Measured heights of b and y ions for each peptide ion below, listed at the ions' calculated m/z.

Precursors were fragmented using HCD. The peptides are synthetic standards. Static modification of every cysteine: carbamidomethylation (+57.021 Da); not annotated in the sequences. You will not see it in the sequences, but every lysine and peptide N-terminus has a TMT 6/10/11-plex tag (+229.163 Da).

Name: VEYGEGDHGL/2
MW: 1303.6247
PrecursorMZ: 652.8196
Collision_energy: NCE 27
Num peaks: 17
189.123 1 y2
326.182 26 y3
329.239 5 b1
441.209 3 y4
458.281 7 b2
498.231 10 y5
558.762 100 b8++
587.272 71 b9++
627.273 1 y6
678.366 3 b4
684.295 2 y7
807.409 12 b5
847.358 4 y8
864.430 5 b6
976.401 3 y9
979.457 41 b7
1116.516 1 b8

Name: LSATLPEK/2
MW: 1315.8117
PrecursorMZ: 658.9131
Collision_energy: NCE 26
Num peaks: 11
343.254 31 b1
376.276 19 y1
430.286 12 b2
501.323 16 b3
505.318 2 y2
602.371 100 y3
715.455 71 y4
816.503 15 y5
887.540 10 y6
941.551 12 b7
974.572 32 y7

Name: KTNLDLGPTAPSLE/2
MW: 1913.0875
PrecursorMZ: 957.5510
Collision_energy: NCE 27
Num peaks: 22
148.060 1 y1
261.145 8 y2
348.177 3 y3
445.229 68 y4
587.428 3 b1
600.871 14 b7++
649.398 5 b8++
688.476 1 b2
699.922 44 b9++
714.367 8 y7
735.440 100 b10++
771.388 7 y8
783.966 4 b11++
802.519 2 b3
827.482 21 b12++
884.024 16 b13++
915.603 3 b4
1030.630 16 b5
1143.714 11 b6
1200.735 11 b7
1398.836 4 b9
1469.873 11 b10

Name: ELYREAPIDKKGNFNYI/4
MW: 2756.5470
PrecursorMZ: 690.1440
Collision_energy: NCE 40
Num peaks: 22
132.102 8 y1
295.165 18 y2
359.213 43 b1
396.234 38 b4++
460.756 18 b5++
472.297 43 b2
496.274 12 b6++
544.801 5 b7++
601.343 15 b8++
635.360 27 b3
658.856 100 b9++
721.432 27 y8++
734.766 10 b13+++
778.945 5 y9++
791.461 5 b4
800.454 5 y16+++
821.804 20 b15+++
837.485 5 b10++
884.014 15 y11++
919.532 8 y12++
991.541 5 b6
1316.705 10 b9

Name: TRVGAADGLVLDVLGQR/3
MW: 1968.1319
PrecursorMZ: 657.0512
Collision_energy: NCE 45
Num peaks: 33
175.119 54 y1
244.163 10 b2++
303.178 6 y2
322.208 3 b4++
331.218 6 b1
357.727 4 b5++
360.199 22 y3
393.245 6 b6++
450.269 2 y8++
450.759 100 b7++
473.283 23 y4
479.269 58 b8++
487.319 5 b2
535.322 4 y10++
535.811 45 b9++
572.352 87 y5
585.346 23 b10++
641.888 5 b11++
643.409 3 b4
687.378 39 y6
699.401 33 b12++
714.446 5 b5
785.483 6 b6
800.462 36 y7
899.531 17 y8
900.510 53 b7
957.531 37 b8
1069.636 16 y10
1070.616 28 b9
1169.684 6 b10
1184.663 2 y11
1383.759 1 y14
1397.795 4 b12

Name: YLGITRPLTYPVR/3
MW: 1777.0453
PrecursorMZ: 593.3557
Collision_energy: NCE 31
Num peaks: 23
175.119 87 y1
371.240 7 y3
393.234 13 b1
423.248 15 y7++
467.290 83 b6++
501.298 2 y8++
506.318 7 b2
534.303 11 y4
563.339 21 b3
572.358 10 b8++
622.882 21 b9++
635.351 21 y5
636.875 13 y11++
676.423 30 b4
693.417 27 y12++
704.414 80 b10++
748.435 7 y6
752.940 24 b11++
777.471 10 b5
802.474 100 b12++
845.488 96 y7
1030.625 2 b7
1407.820 2 b10

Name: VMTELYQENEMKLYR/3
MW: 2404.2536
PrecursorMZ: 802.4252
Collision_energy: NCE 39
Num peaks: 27
175.119 71 y1
329.239 66 b1
338.182 15 y2
404.766 3 y4++
451.266 11 y3
460.279 34 b2
470.286 13 y5++
534.807 4 y6++
561.327 27 b3
591.829 26 y7++
656.350 6 y8++
690.369 100 b4
720.379 8 y9++
803.453 74 b5
808.524 4 y4
858.453 12 y11++
922.974 4 y12++
939.565 11 y5
966.517 22 b6
973.498 8 y13++
978.005 5 b12++
1039.018 12 y14++
1094.575 8 b7
1182.650 12 y7
1311.693 10 y8
1439.751 8 y9
1602.815 5 y10

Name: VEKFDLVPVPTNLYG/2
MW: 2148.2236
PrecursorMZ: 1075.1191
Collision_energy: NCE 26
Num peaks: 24
239.103 2 y2
329.239 1 b1
458.281 2 b2
466.230 1 y4
645.397 24 b7++
664.330 66 y6
693.924 7 b8++
743.458 65 b9++
791.984 2 b10++
815.539 2 b3
842.508 9 b11++
860.451 51 y8
899.529 42 b12++
956.071 100 b13++
959.520 6 y9
962.608 2 b4
1037.603 51 b14++
1072.604 5 y10
1077.635 12 b5
1190.719 10 b6
1289.787 74 b7
1386.840 1 b8
1485.908 50 b9
1684.009 1 b11

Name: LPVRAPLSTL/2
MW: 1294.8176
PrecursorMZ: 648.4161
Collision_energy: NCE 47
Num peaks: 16
132.102 8 y1
233.150 13 y2
320.182 4 y3
343.254 100 b1
383.760 2 b5++
432.287 3 b6++
440.307 7 b2
488.829 2 b7++
530.318 11 y5
532.345 2 b8++
539.375 18 b3
601.356 3 y6
695.477 1 b4
757.457 2 y7
856.525 1 y8
953.578 21 y9

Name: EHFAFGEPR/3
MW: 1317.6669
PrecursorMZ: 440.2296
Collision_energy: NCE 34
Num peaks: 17
175.119 8 y1
248.639 22 b2++
272.172 56 y2
303.156 2 y5++
322.174 25 b3++
357.692 15 b4++
359.213 29 b1
401.214 1 y3
431.226 1 b5++
458.236 24 y4
459.737 2 b6++
496.272 100 b2
605.304 38 y5
643.340 6 b3
676.341 27 y6
714.377 5 b4
823.410 3 y7

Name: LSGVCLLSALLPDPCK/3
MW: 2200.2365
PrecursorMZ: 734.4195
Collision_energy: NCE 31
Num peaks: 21
317.183 28 y3++
343.254 7 b1
374.697 3 y4++
376.276 10 y1
423.223 17 y5++
479.765 6 y6++
536.306 3 y2
586.376 7 b4
633.359 71 y3
746.407 19 b5
748.386 5 y4
845.439 100 y5
859.491 28 b6
958.523 9 y6
972.575 8 b7
1059.607 3 b8
1071.607 4 y7
1130.644 14 b9
1229.676 1 y9
1243.728 13 b10
1356.812 8 b11

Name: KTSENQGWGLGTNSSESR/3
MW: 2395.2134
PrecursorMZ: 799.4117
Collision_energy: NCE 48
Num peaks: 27
175.119 81 y1
262.151 100 y2
294.218 13 b1++
344.742 14 b2++
388.258 24 b3++
391.194 11 y3
452.779 46 b4++
478.226 17 y4
509.800 49 b5++
565.258 16 y5
573.830 30 b6++
587.428 35 b1
602.340 26 b7++
679.301 16 y6
688.476 8 b2
723.891 7 b9++
775.508 5 b3
780.348 9 y7
837.370 25 y8
904.550 8 b4
950.454 6 y9
1007.475 18 y10
1018.593 13 b5
1146.652 6 b6
1193.555 4 y11
1203.673 5 b7
1250.576 6 y12

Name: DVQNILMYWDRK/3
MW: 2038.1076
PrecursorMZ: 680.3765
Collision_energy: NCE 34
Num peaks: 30
266.692 95 y2++
324.206 3 y3++
345.197 63 b1
376.276 46 y1
417.245 5 y4++
444.266 30 b2
498.777 11 y5++
532.377 27 y2
564.297 6 y6++
572.324 40 b3
620.839 10 y7++
647.404 8 y3
677.381 8 y8++
686.367 100 b4
734.403 11 y9++
798.432 25 y10++
799.451 78 b5
832.427 11 b11++
833.483 14 y4
847.966 41 y11++
912.535 49 b6
996.546 14 y5
1043.576 30 b7
1127.587 24 y6
1206.639 14 b8
1240.671 30 y7
1353.755 6 y8
1467.798 5 y9
1507.745 14 b10
1595.857 3 y10

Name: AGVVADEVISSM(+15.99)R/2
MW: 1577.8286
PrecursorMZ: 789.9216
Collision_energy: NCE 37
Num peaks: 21
175.119 47 y1
301.207 49 b1
322.154 1 y2
358.229 47 b2
457.297 81 b3
496.218 2 y4
556.366 56 b4
609.302 2 y5
627.403 23 b5
708.371 2 y6
742.430 96 b6
837.413 6 y7
871.472 100 b7
970.541 73 b8
1023.478 4 y9
1083.625 29 b9
1122.546 3 y10
1170.657 10 b10
1257.689 3 b11
1278.636 3 y12
1404.724 3 b12